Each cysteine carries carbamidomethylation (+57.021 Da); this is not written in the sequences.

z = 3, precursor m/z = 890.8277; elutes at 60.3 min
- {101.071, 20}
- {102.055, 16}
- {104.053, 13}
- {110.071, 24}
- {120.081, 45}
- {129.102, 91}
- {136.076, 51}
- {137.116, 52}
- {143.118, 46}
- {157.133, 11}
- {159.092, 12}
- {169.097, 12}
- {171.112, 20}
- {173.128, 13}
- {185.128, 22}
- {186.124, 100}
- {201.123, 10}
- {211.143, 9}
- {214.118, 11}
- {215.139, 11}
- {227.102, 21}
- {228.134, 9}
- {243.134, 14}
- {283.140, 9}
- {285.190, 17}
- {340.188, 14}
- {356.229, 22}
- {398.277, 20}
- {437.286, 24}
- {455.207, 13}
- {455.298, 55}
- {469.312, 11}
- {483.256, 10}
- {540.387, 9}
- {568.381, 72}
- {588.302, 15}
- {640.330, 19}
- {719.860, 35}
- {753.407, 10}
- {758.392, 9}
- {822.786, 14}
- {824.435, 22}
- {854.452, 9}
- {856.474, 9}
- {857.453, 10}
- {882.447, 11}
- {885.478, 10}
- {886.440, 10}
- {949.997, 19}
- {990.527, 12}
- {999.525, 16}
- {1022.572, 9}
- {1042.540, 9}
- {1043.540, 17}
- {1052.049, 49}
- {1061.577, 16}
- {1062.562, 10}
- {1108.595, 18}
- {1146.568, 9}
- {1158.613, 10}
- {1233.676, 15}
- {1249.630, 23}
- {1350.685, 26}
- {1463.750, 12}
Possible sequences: {"AVGKVIPELN[Deamidated]GKLTGMAFRVPTANVS": "99%"}
PTMs: deamidation on N10; Molecular formula: C119H200N32O35S; Error: +1.4 ppm; Share of listed intensity explained: 47%; Cleavages seen: 14 of 25; From protein: Glyceraldehyde-3-phosphate dehydrogenase (GAPDH, P04406); Protein positions: 216-241; Organism: Homo sapiens; Neutral mass: 2669.461 Da; Residues the ladder does not order: A1-V2, P7-L9, G11-K12, G15-M16, F18-V20, P21-N24, V25-S26
Annotation:
| m/z | ion |
|---|---|
| 588.30 | y6 |
| 990.53 | y9 |
| 1061.58 | y10 |
| 1249.63 | y12 |
| 1350.69 | y13 |
| 1463.75 | y14 |
| 882.45 | y17++ |
| 1052.05 | y20++ |
| 1108.60 | y21++ |
| 171.11 | b2 |
| 228.13 | b3 |
| 356.23 | b4 |
| 455.30 | b5 |
| 568.38 | b6 |
| 1022.57 | b10 |
| 1233.68 | b24++ |
| 1043.54 | y20-NH3++ |
| 437.29 | b5-H2O |
| 1062.56 | b11-NH3 |
| 143.12 | a2 |
| 540.39 | a6 |
| 285.19 | internal-VGK |
| 340.19 | internal-IPE |
| 398.28 | internal-GKVI |
| 483.26 | internal-PTANV |
| 640.33 | internal-PELN[Deamidated]GK |
| 102.06 | E immonium |
| 104.05 | M immonium |
| 120.08 | F immonium |

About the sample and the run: The sample derives from Homo sapiens. Conditions of this sample: strain: MCF-7; material: cell lysate; method: SILAC, Q Exactive; silac pair: MCF-7 vs MCF-7 control. Note that fragmentation was by HCD.